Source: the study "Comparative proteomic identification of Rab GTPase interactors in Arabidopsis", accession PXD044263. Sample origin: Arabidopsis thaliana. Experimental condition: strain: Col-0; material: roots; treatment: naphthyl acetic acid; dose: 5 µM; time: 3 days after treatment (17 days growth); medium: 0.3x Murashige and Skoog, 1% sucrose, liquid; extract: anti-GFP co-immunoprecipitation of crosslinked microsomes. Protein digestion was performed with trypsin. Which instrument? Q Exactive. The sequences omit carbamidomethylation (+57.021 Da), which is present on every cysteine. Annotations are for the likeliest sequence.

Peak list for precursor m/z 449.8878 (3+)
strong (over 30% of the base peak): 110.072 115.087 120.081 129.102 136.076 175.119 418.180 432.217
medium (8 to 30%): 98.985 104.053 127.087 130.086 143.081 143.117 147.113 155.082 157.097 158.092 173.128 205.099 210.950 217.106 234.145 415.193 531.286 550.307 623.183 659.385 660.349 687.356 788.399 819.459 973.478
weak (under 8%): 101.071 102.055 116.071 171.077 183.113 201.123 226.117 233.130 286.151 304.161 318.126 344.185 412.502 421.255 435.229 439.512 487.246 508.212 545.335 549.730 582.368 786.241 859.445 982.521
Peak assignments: y1 = 175.119, y3 = 421.255, y4 = 550.307, y5 = 687.356, y5^2 = 344.185, y6 = 788.399, y7 = 859.445, y8 = 973.478, y8^2 = 487.246, b2 = 143.081, y1-NH3 = 158.092, b3-H2O = 226.117, a2 = 115.087, immonium E = 102.055, immonium M = 104.053, immonium H = 110.072, immonium F = 120.081
Call: AATMNATHEVFR 0.99
Modifications: none
Theoretical neutral mass: 1346.6401 Da
Order not shown by the fragments: T3-M4, V10-F11